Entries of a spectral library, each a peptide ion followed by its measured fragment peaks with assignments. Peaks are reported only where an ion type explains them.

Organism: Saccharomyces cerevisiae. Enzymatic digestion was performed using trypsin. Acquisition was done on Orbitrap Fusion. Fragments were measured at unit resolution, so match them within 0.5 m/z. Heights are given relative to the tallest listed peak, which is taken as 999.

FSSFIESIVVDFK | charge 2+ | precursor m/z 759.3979
235.2 49 b2
294.3 199 y2
304.2 102 b3-H2O
409.3 332 y3
410.3 61 y3 isotope
441.3 45 a4
451.3 108 b4-H2O
469.3 57 b4
508.4 368 y4
509.4 84 y4 isotope
554.4 96 a5
564.4 129 b5-H2O
582.4 176 b5
583.4 51 b5 isotope
607.4 437 y5
608.4 115 y5 isotope
633.6 551 y11-H2O(2+)
642.7 62 y11(2+)
693.4 74 b6-H2O
711.4 122 b6
712.4 38 b6 isotope
720.5 181 y6
721.5 64 y6 isotope
780.4 41 b7-H2O
798.5 34 b7
807.5 532 y7
808.5 179 y7 isotope
893.5 121 b8-H2O
911.5 75 b8
912.5 40 b8 isotope
918.6 57 y8-H2O
936.6 999 y8
937.5 428 y8 isotope
992.6 116 b9-H2O
1010.6 114 b9
1011.6 59 b9 isotope
1049.7 502 y9
1050.6 235 y9 isotope
1091.6 113 b10-H2O
1109.7 123 b10
1110.7 79 b10 isotope
1196.7 141 y10
1197.7 84 y10 isotope
1224.7 88 b11
1225.7 68 b11 isotope
1283.8 219 y11
1284.7 148 y11 isotope
1371.8 38 b12
Confidence in the match: confident, 99%

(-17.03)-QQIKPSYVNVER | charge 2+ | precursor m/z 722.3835
240.2 28 b2
325.2 30 a3
353.1 26 b3
517.3 36 y4
537.3 23 y9-H2O(2+)
546.4 70 y9(2+)
578.2 38 b5
616.3 43 y5
713.5 190 p-H2O(2+)
779.4 33 y6
780.5 16 y6 isotope
866.5 45 y7
963.5 999 y8
964.5 409 y8 isotope
1269.7 17 b11
Confidence in the match: confident, 99%